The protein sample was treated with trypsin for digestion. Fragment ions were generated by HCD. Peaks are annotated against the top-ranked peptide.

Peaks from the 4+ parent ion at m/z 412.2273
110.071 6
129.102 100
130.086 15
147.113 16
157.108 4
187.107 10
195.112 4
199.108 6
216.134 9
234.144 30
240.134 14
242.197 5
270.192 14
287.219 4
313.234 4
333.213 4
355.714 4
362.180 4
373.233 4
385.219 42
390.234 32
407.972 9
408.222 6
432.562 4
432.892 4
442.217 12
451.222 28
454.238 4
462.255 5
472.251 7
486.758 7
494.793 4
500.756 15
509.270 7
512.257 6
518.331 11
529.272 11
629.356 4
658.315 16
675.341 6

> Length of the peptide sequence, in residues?
A total of 15 residues.

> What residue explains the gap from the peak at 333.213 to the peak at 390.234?
The residue mass of glycine (G) is 57.021, which matches the gap of 57.021.

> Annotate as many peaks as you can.
y1 (147.113), y2 (234.144), y3 (333.213), y4 (390.234), y5 (518.331), y6(3+) (216.134), y7(2+) (373.233), y9(2+) (494.793), b2 (270.192), b3 (385.219), b4 (472.251), b5 (529.272), b6 (658.315), b8(2+) (451.222), b9(2+) (500.756), y1-H2O (129.102), y1-NH3 (130.086), y4-NH3(2+) (187.107), y6-NH3 (629.356), b4-H2O (454.238), b8-H2O(2+) (442.217), a2 (242.197), prec-NH3(4+) (407.972), prec-NH3(4+) isotope (408.222)

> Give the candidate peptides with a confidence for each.
RLN(+0.98)SGEKDVQKGVSK (secure)

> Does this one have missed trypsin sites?
Uncut after R1, K7 and K11; total 3.

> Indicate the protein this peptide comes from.
Semenogelin-2 (SEMG2, Q02383), residues 417 to 431.

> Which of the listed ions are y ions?
y1, y2, y3, y4, y5, y6, y7 and y9.

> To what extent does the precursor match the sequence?
The calculated m/z equals 412.2272; accordingly, the error equals +0.4 ppm.